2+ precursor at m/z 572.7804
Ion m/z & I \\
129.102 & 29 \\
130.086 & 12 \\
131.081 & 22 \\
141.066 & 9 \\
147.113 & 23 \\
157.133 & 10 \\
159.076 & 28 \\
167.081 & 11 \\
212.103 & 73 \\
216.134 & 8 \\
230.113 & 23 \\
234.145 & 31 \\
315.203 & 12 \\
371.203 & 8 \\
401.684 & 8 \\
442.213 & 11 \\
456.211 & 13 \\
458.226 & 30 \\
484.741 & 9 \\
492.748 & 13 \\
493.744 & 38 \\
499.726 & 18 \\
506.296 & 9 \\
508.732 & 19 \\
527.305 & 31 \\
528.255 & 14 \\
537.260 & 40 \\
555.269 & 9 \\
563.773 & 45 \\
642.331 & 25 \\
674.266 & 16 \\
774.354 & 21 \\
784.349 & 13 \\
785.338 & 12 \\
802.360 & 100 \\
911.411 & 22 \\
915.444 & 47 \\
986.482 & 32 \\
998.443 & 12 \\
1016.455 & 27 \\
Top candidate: ASALC[Carbamidomethyl]DRHSK
ID confidence: 99%
Could also be: -
Formula: C45H77N17O16S | Monoisotopic mass: 1143.5455 Da | Intensity explained: 86% | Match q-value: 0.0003 | Residues the ladder does not order: none
Assignments: 129.10 is y_1-18; 130.09 is y_1-17; 131.08 is a_2; 141.07 is b_2-18; 147.11 is y_1; 159.08 is b_2; 212.10 is b_3-18; 216.13 is y_2-18; 230.11 is b_3; 234.15 is y_2; 371.20 is y_3; 401.68 is y_6^2; 456.21 is b_8^2; 458.23 is y_7^2; 484.74 is y_8-18^2; 493.74 is y_8^2; 499.73 is b_9^2; 527.31 is y_4; 528.26 is y_9-18^2; 537.26 is y_9^2; 563.77 is precursor-18^2; 642.33 is y_5; 774.35 is b_7; 784.35 is y_6-18; 785.34 is y_6-17; 802.36 is y_6; 911.41 is b_8; 915.44 is y_7; 986.48 is y_8; 998.44 is b_9

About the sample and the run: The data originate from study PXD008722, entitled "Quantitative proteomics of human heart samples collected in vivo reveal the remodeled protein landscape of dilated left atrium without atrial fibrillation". Species: Homo sapiens. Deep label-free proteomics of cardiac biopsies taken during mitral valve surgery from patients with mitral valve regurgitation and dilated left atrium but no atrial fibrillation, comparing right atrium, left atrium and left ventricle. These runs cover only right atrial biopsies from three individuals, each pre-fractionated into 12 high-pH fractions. Sample conditions: material: right atrium biopsy; clinical group: mitral valve regurgitation; fraction: 10. Cleavage enzyme: trypsin. MS/MS on Q Exactive, fragmentation by HCD.